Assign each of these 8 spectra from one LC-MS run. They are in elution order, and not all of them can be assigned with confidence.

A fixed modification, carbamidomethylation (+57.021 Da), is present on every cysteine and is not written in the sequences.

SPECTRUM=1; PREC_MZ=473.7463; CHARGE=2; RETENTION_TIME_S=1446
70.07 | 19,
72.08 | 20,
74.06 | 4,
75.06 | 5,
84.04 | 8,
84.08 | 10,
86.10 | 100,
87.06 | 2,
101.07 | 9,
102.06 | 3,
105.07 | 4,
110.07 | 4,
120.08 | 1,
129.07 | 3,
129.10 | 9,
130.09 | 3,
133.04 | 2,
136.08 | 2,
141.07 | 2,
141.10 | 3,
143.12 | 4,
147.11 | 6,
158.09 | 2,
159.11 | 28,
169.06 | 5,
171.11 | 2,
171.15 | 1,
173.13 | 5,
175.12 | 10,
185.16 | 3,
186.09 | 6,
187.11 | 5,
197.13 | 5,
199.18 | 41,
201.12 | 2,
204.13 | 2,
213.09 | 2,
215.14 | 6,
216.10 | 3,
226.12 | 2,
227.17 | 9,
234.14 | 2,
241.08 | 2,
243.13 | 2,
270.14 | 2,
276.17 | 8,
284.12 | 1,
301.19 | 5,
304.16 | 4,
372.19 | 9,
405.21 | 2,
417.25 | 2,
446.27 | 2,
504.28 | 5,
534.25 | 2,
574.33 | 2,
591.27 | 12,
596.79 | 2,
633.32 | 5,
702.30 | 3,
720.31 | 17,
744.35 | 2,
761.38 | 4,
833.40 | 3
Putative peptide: LLEGEETR
Confidence: 99%
Theoretical neutral mass: 945.4767 Da | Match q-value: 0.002 | Order taken from the database: none
Marked peaks: 74.06: imm T; 84.04: imm E-H2O; 86.10: imm L/I; 102.06: imm E; 158.09: y1-NH3+; 175.12: y1+; 199.18: a2+; 215.14: LE-CO internal; 227.17: b2+; 243.13: LE internal; 276.17: y2+; 405.21: y3+; 534.25: y4+; 591.27: y5+; 702.30: y6-H2O+; 720.31: y6+; 833.40: y7+

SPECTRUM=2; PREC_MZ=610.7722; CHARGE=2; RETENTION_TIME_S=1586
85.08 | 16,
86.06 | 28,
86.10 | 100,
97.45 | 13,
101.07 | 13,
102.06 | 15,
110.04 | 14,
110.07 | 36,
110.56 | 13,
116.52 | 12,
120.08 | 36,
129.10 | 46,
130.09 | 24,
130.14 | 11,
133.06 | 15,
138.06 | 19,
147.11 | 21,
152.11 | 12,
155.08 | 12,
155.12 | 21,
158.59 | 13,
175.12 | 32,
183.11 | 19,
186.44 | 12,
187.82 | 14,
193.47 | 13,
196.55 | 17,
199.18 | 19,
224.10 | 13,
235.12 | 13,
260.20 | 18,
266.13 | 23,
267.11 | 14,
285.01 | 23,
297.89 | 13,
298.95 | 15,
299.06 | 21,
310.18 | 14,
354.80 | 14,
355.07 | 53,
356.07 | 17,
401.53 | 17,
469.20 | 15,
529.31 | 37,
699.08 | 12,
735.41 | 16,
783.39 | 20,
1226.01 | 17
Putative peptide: not identified

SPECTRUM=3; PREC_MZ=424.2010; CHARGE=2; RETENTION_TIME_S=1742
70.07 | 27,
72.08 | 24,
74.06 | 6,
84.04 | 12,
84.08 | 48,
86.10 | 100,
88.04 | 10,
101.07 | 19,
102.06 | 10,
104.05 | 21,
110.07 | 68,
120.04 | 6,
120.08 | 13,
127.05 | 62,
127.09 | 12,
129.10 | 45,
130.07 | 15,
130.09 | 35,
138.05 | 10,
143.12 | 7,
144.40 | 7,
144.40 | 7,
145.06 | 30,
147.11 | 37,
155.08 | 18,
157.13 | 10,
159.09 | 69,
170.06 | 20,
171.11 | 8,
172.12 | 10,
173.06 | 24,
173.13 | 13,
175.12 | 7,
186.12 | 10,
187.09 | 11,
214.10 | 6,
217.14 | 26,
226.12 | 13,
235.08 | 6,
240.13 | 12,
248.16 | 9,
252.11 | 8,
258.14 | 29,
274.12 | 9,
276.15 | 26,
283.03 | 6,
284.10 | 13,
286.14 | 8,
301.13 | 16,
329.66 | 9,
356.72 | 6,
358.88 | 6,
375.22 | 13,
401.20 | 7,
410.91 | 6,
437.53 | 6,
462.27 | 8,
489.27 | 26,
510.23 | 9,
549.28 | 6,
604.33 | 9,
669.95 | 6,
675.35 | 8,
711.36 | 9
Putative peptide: GDWNVEK
Confidence: 90%
Theoretical neutral mass: 846.3872 Da | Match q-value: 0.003 | Source protein: Methanethiol oxidase (SELENBP1, A0A671U4Y0) | Order taken from the database: G1-D2
Marked peaks: 72.08: imm V; 84.04: imm E-H2O; 84.08: imm K-NH3; 88.04: imm D; 102.06: imm E; 129.10: y1-H2O+; 130.09: y1-NH3+; 145.06: a2+; 147.11: y1+; 159.09: imm W; 173.06: b2+; 258.14: y2-H2O+; 276.15: y2+; 329.66: y5-NH3++; 375.22: y3+; 489.27: y4+; 675.35: y5+

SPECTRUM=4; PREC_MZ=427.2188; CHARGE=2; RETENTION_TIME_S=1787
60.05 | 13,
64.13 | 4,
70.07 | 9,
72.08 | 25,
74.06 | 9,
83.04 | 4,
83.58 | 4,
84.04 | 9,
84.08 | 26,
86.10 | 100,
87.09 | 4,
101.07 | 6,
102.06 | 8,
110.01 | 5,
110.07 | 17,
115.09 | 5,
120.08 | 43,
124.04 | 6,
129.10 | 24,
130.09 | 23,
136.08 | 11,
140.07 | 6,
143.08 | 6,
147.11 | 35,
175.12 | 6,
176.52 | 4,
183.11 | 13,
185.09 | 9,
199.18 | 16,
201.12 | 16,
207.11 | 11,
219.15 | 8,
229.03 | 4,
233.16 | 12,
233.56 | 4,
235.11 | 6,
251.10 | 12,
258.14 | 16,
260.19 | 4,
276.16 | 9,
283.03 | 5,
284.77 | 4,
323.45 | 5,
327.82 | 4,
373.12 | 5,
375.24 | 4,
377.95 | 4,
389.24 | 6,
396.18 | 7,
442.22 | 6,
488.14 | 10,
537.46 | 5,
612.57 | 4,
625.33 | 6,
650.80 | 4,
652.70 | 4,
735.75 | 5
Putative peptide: unknown

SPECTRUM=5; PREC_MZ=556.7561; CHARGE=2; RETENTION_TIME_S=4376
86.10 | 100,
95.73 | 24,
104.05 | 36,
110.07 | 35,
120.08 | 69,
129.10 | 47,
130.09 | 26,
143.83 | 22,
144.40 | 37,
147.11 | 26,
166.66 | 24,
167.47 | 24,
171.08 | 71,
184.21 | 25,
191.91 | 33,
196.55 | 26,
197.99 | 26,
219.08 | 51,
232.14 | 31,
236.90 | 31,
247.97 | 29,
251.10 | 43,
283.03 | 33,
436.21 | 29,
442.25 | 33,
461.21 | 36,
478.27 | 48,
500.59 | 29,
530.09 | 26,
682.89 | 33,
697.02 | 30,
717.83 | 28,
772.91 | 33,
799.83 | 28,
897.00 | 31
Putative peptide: no peptide assigned

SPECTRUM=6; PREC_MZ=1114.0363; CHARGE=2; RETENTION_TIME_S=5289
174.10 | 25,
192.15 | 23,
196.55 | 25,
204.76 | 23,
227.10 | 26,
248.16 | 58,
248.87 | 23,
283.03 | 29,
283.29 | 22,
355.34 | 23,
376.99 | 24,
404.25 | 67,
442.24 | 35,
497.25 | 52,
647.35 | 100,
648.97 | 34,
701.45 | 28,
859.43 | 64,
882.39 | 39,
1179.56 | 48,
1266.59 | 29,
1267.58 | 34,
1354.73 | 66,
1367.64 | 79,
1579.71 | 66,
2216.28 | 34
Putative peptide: no reliable match

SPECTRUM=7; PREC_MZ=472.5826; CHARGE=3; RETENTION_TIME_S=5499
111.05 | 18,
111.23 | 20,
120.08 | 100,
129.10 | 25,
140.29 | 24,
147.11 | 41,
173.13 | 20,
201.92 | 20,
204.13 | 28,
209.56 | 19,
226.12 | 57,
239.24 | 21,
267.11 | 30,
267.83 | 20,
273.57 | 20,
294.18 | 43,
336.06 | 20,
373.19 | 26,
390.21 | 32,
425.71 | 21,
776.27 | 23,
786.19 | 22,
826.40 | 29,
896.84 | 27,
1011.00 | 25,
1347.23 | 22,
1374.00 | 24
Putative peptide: EHPQFPSVSLFK
Confidence: 65%
Marked peaks: 120.08: imm F; 129.10: y1-H2O+; 147.11: y1+; 204.13: y3++; 267.11: b2+; 294.18: y2+; 373.19: PQF internal

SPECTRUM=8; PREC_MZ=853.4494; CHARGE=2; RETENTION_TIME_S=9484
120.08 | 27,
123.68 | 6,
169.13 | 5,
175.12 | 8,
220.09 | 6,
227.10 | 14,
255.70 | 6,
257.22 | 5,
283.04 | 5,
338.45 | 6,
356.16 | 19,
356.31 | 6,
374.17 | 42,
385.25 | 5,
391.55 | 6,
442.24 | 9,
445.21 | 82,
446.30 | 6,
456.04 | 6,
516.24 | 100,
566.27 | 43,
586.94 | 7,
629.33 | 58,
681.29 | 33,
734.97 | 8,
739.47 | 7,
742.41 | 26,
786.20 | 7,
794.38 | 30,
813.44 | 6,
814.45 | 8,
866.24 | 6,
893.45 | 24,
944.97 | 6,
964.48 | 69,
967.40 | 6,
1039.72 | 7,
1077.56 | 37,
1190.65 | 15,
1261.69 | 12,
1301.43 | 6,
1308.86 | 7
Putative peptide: not identified

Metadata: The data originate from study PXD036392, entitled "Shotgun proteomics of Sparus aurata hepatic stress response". The sample derives from Sparus aurata. Label-free shotgun proteomics of gilthead seabream liver to characterise the hepatic stress response. Three separate trials (overcrowding, repeated net handling with air exposure, and hypoxia) each compared a control group with a challenged group in triplicate tanks, with two fish sampled per tank. Digestion protease: trypsin. Mass spectrometer: Q Exactive.